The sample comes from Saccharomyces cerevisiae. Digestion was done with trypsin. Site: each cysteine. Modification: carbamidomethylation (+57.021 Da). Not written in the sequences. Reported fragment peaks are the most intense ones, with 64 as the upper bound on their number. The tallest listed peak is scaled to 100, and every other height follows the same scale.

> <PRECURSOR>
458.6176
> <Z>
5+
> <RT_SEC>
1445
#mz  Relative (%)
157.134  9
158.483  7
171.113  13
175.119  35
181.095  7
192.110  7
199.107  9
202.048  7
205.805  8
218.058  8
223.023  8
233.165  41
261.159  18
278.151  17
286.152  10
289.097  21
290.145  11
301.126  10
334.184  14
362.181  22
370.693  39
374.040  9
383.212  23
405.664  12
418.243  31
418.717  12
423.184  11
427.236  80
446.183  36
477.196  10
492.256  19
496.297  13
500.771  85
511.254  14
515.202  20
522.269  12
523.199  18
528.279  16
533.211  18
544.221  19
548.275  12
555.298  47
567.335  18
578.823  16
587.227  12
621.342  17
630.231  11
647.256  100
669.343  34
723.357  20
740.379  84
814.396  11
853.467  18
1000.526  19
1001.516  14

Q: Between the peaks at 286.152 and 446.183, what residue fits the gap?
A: Taking the difference yields 160.031, in agreement with cysteine (C) with carbamidomethylation, residue mass 160.031.

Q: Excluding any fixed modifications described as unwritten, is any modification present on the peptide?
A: No, none to report.

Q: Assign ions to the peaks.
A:
647.256 → b5
500.771 → y8++
740.379 → y6
427.236 → y7++
555.298 → y4
233.165 → int(FL-CO)
370.693 → y6++
446.183 → b3
175.119 → y1
669.343 → y5
418.243 → y3
362.181 → y6-NH3++
289.097 → int(CGA)
515.202 → b4-H2O
723.357 → y6-NH3
544.221 → int(PTCGAG)
492.256 → y8-NH3++
1000.526 → y8
533.211 → b4
523.199 → b9-NH3++
853.467 → y7
261.159 → int(FL)
278.151 → y4++
578.823 → y10++
334.184 → y8+++
171.113 → int(PT-CO)
418.717 → y7-NH3++
548.275 → y15+++
587.227 → b11-NH3++
630.231 → b5-NH3
290.145 → y2
423.184 → b7++
286.152 → b2
199.107 → int(PT)
218.058 → int(CG)

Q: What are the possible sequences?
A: RECSNPTCGAGVFLANHKDR (0.99)